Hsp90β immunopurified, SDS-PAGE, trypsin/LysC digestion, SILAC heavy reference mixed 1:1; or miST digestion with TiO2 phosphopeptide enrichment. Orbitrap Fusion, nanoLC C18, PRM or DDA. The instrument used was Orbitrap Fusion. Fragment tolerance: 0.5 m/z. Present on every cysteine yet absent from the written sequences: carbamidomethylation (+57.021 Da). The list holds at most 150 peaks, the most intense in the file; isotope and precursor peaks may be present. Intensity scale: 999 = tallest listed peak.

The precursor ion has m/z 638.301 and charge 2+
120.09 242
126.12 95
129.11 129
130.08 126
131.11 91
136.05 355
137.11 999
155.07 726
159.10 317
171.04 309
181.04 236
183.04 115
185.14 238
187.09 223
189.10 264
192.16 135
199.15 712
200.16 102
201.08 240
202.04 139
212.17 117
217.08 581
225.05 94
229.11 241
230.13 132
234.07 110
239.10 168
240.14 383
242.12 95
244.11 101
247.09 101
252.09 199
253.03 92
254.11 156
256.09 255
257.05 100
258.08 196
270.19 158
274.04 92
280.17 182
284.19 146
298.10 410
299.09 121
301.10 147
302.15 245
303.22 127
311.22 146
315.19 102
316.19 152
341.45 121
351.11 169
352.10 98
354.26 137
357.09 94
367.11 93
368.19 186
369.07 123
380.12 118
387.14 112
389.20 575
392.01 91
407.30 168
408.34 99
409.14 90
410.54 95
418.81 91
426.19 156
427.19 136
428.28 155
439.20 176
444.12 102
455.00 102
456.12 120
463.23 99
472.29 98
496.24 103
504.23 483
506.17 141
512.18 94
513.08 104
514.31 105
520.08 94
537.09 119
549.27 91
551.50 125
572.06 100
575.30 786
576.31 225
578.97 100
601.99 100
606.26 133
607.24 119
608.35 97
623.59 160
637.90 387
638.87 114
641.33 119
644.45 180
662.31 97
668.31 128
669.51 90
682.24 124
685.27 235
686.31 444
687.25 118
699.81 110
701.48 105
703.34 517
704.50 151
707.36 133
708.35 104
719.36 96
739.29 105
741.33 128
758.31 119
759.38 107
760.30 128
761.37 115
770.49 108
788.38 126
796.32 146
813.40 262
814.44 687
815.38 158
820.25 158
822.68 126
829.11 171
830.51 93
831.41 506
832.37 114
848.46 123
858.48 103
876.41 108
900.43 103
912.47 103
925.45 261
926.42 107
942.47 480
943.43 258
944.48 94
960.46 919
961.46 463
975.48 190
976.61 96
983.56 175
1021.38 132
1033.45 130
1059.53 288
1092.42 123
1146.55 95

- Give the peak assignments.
  y1-H2O+ (137.11), y8+ (960.46), y5+ (575.30), y1+ (155.07), b2-H2O+ (199.15), b2+ (217.08), y3+ (389.20), y6+ (703.34), y7+ (831.41), y4+ (504.23), y8+ M+1 (961.46), b3-H2O+ (298.10), y9+ (1059.53), a2+ (189.10), y2+ (302.15), immonium F (120.09), y5+ M+1 (576.31), b3+ (316.19), y6+ M+1 (704.50), y2-H2O+ (284.19), y7+ M+1 (832.37), y10+ (1146.55)

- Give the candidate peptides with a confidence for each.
  1. ESVEQQADSFK(+8) (99%)